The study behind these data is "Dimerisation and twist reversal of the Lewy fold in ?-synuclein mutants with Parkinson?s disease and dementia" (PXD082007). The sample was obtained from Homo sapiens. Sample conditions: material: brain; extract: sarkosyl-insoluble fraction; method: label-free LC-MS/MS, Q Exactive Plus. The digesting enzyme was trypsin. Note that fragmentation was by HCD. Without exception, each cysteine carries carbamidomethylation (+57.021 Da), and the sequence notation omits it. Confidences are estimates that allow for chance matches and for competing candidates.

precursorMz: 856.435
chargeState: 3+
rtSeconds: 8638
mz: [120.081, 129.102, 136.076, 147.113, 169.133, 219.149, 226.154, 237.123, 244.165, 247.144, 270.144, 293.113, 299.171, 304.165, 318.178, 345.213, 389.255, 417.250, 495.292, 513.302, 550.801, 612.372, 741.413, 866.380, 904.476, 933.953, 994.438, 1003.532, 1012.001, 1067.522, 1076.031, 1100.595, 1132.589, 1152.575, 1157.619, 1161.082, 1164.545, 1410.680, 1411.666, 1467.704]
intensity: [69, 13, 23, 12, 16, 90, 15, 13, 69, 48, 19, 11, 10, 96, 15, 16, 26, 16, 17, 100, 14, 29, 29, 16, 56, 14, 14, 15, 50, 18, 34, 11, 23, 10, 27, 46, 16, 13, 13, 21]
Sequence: VFGLQGVSRGMYDGPVYEVPATPK
ID confidence: confident
Chemical formula: C117H179N29O34S
Taxon: Homo sapiens
Order taken from the database: V1-F2, G6-V7, S8-M11, Y12-D13, P15-V16, P20-A21
Marked peaks:
* 120.081 = imm. F
* 129.102 = y1-H2O
* 136.076 = imm. Y
* 147.113 = y1
* 219.149 = a2
* 226.154 = y2-H2O
* 244.165 = y2
* 247.144 = b2
* 270.144 = internal-PAT
* 293.113 = internal-YE
* 299.171 = internal-GLQ
* 304.165 = b3
* 318.178 = internal-FGL
* 345.213 = y3
* 389.255 = a4
* 417.250 = b4
* 495.292 = y5-H2O
* 513.302 = y5
* 550.801 = y10^2+
* 612.372 = y6
* 741.413 = y7
* 904.476 = y8
* 933.953 = y17^2+
* 1012.001 = y19^2+
* 1067.522 = b20-H2O^2+
* 1076.031 = y20^2+
* 1100.595 = y10
* 1132.589 = b11
* 1152.575 = y22-NH3^2+
* 1157.619 = y11
* 1161.082 = y22^2+
* 1410.680 = b13
* 1467.704 = b14